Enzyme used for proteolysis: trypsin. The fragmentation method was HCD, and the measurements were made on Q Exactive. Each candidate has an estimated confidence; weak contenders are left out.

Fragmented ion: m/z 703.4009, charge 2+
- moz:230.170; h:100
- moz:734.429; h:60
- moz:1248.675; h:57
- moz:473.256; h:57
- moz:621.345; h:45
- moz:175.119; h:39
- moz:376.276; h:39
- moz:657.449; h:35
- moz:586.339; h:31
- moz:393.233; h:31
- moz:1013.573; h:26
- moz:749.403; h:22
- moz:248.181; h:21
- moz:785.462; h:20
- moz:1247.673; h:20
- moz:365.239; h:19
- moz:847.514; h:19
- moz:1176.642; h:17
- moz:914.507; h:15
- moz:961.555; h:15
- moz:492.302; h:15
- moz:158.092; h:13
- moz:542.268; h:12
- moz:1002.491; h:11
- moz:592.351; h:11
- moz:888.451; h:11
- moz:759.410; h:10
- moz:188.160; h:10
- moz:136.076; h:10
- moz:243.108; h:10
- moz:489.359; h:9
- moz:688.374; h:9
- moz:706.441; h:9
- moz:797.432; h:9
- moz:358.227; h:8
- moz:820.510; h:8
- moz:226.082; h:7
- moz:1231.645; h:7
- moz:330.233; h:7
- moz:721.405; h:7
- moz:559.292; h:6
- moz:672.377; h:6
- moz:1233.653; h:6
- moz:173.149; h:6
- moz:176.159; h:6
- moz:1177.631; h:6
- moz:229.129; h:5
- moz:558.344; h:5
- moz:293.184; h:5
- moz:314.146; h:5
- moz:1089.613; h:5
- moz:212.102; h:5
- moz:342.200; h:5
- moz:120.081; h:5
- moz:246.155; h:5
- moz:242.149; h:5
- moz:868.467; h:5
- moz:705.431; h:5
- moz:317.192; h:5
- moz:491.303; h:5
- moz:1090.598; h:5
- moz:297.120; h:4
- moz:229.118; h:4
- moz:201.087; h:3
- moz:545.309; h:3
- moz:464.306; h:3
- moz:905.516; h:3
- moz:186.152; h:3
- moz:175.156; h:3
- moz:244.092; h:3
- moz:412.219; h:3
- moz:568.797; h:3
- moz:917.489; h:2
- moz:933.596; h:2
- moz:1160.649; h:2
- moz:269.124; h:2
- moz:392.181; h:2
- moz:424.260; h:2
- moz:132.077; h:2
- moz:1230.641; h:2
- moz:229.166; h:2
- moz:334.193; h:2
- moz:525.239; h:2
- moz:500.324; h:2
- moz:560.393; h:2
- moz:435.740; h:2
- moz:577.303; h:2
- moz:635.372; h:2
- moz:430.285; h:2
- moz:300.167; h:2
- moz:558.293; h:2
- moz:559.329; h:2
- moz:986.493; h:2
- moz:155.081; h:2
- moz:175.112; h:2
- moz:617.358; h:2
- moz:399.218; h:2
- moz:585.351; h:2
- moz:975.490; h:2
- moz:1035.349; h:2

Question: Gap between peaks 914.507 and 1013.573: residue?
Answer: Subtraction gives 99.066, which matches the residue mass of valine (V) (99.068).

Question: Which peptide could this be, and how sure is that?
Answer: [TMT6plex]-YVELINQAAR
Chance of being right: 99%

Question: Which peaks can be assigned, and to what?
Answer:
- 230.170: cleaved tag
- 734.429: b4
- 621.345: b3
- 175.119: y1
- 393.233: b1
- 1013.573: y9
- 785.462: y7
- 365.239: a1
- 847.514: b5
- 914.507: y8
- 961.555: b6
- 492.302: b2
- 158.092: y1-NH3
- 542.268: y5-NH3
- 136.076: immonium Y
- 559.292: y5
- 672.377: y6
- 229.129: y2-NH3
- 314.146: int(NQA)
- 1089.613: b7
- 342.200: int(VEL)
- 246.155: y2
- 317.192: y3
- 464.306: a2
- 1160.649: b8
- 300.167: y3-NH3
Likely co-fragmented peptide: [TMT6plex]-QDLPNAM[Oxidation]NAAEITDK[TMT6plex] (3+), giving y1 376.276, b2 473.256, y2 491.303, b3 586.339, y3 592.351, y4 705.431, b5 797.432, b6 868.467, y6 905.516, y8 1090.598